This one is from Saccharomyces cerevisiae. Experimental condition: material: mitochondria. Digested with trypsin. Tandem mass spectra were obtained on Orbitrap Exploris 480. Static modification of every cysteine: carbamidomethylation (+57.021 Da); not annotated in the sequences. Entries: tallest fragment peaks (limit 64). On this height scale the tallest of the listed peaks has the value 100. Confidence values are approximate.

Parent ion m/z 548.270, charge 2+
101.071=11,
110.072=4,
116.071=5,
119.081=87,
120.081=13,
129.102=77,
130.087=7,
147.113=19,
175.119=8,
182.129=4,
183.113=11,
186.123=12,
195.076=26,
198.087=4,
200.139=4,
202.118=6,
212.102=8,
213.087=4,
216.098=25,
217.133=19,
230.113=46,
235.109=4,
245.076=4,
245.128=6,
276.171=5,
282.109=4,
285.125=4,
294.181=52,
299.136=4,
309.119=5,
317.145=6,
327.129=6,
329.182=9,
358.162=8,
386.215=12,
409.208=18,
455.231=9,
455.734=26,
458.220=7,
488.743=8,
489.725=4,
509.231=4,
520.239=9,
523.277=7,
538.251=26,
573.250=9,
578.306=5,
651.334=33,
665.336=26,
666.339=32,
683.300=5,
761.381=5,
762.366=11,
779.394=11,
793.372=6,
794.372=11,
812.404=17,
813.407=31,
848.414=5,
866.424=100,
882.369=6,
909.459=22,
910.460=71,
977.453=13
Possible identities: {"TQSQIEDFK": "99%"}
Mods: none
Monoisotopic mass: 1094.5244 Da
Matched intensity: 48%
Protein's organism: Saccharomyces cerevisiae
Order not fixed by the main ion series: T1-Q2
Peak assignments:
101.071: immonium Q
120.081: immonium F
129.102: y1-18
130.087: y1-17
147.113: y1
202.118: a2
212.102: b2-18
213.087: b2-17
230.113: b2
276.171: y2-18
294.181: y2
299.136: b3-18
317.145: b3
329.182: internal-SQI
358.162: internal-IED
409.208: y3
488.743: y8-18^2
520.239: y4-18
538.251: y4
651.334: y5
761.381: y6-18
762.366: y6-17
779.394: y6
848.414: y7-18
866.424: y7
977.453: y8-17
Likely interfering peptide: GKPFSFQQR (2+), giving y1 175.119, b2 186.123, y4 578.306, y5 665.336, y6 812.404, y7 909.459